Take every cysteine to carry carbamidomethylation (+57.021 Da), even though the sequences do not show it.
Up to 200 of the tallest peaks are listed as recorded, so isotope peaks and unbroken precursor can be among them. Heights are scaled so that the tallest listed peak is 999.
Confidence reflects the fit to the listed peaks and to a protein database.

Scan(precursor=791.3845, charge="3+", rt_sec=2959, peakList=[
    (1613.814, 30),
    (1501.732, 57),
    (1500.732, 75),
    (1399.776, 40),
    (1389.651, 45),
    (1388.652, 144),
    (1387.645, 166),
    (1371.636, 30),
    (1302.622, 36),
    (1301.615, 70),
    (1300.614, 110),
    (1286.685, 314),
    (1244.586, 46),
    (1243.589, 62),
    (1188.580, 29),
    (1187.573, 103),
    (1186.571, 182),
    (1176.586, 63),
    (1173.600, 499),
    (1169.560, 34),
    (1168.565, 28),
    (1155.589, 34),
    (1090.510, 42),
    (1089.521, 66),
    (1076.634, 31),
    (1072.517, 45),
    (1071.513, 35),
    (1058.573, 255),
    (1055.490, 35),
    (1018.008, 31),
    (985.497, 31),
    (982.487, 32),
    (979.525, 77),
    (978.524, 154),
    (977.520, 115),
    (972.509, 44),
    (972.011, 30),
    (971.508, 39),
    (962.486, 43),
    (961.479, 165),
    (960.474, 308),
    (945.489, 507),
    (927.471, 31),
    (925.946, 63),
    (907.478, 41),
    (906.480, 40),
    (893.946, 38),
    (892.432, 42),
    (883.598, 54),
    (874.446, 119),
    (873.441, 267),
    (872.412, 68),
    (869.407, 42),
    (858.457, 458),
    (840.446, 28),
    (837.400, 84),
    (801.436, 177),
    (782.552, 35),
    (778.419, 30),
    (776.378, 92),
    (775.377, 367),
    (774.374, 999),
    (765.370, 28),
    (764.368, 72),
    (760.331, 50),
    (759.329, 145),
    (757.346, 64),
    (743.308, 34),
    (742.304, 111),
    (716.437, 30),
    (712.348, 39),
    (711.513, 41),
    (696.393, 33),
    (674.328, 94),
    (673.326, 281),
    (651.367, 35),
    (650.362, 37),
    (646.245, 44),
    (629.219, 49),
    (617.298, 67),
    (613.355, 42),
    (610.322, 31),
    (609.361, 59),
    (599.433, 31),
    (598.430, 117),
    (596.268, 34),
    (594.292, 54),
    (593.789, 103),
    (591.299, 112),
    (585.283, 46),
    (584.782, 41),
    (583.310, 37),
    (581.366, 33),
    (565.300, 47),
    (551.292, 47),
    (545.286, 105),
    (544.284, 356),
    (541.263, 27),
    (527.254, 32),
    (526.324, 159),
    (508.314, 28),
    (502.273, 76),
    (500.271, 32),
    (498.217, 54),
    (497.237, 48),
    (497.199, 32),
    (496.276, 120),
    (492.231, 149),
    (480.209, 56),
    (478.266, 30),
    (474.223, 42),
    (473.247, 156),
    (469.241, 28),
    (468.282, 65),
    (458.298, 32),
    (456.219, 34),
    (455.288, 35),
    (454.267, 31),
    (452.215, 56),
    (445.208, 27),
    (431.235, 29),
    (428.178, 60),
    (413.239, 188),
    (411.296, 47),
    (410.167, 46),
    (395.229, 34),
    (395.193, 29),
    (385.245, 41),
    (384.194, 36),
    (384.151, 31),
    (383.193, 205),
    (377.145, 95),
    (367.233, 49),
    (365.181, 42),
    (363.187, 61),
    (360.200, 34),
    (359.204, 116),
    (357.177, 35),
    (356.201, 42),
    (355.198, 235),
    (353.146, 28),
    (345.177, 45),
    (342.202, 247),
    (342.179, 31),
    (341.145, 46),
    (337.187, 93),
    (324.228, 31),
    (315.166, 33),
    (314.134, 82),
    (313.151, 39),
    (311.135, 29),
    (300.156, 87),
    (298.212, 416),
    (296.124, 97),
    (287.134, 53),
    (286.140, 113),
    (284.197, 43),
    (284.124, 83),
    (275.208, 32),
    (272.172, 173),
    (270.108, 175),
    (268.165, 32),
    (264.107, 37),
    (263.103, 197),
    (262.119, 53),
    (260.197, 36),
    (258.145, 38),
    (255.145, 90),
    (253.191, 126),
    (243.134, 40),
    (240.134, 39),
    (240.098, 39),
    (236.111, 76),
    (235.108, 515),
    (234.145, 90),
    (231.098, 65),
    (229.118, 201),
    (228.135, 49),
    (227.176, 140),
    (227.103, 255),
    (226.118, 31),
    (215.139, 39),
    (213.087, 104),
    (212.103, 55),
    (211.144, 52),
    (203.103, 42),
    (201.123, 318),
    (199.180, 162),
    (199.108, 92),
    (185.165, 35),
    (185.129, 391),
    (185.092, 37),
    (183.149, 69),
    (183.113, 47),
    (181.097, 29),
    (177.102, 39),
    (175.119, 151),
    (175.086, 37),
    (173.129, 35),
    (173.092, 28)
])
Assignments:
y1	175.119
y2	272.172
y3	359.204
y4	473.247
y5	544.284
y6	673.326
y7	774.374
y8	873.441
y9	960.474
y10	1089.521
y11++	593.789
y12	1243.589
y13	1300.614
y14	1387.645
y15	1500.732
y16	1613.814
b2	263.103
b3	377.145
b6	646.245
b7	759.329
b8	872.412
b9	985.497
b12	1186.571
y2-NH3	255.145
y3-NH3	342.179
y4-NH3	456.219
y5-NH3	527.254
y7-NH3	757.346
y10-H2O	1071.513
y11-H2O++	584.782
b6-NH3	629.219
b7-NH3	742.304
b12-H2O	1168.565
a2	235.108
internal-GGP	212.103
internal-LSG-H2O	240.134
internal-LSG	258.145
internal-PDG	270.108
internal-GPE	284.124
internal-GII	284.197
internal-PES-H2O	296.124
internal-PES	314.134
internal-LSGG	315.166
internal-GGPE	341.145
internal-PDGI	383.193
internal-NPDG	384.151
internal-PDGII	496.276
internal-PDGIIL	609.361
a2 13C	236.111
b2 13C	264.107
internal-PDGI 13C	384.194
y5 13C	545.286
y11-H2O++ 13C	585.283
y11++ 13C	594.292
y6 13C	674.328
b7-NH3 13C	743.308
b7 13C	760.331
y7 13C	775.377
y7 13C2	776.378
y8 13C	874.446
y9 13C	961.479
y9 13C2	962.486
y10-H2O 13C	1072.517
b12-H2O 13C	1169.560
b12 13C	1187.573
b12 13C2	1188.580
y12 13C	1244.586
y13 13C	1301.615
y13 13C2	1302.622
y14 13C	1388.652
y14 13C2	1389.651
y15 13C	1501.732
Interpretation: DFNPDGIILSGGPESVTEANSPR
Estimated confidence: 0.99
Lower-ranked matches: n/a
Mods: none
Elemental formula: C101H158N28O38
Theoretical neutral mass: 2371.1292 Da
Mass error: +1.0 ppm
Matched intensity: 44%
Bonds covered: 19 of 22
Protein match: GMP synthase [glutamine-hydrolyzing] (guaA, B6EGZ6)
Protein's organism: Aliivibrio salmonicida
Order taken from the database: D1-F2, P4-G6
Probably mixed in: DLGFNNTQEADDGLTALPLLKK, charge 3, m/z 791.75; its peaks: b2 229.118, y2 275.208, b3 286.140, y5 598.430, y6 711.513, y7 782.552, y8 883.598

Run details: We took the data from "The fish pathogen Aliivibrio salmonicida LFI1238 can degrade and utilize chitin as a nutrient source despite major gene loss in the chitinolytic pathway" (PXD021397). Species: Aliivibrio salmonicida LFI1238. Enzymatic digestion was performed using trypsin. The fragmentation method was HCD, and the measurements were made on Q Exactive.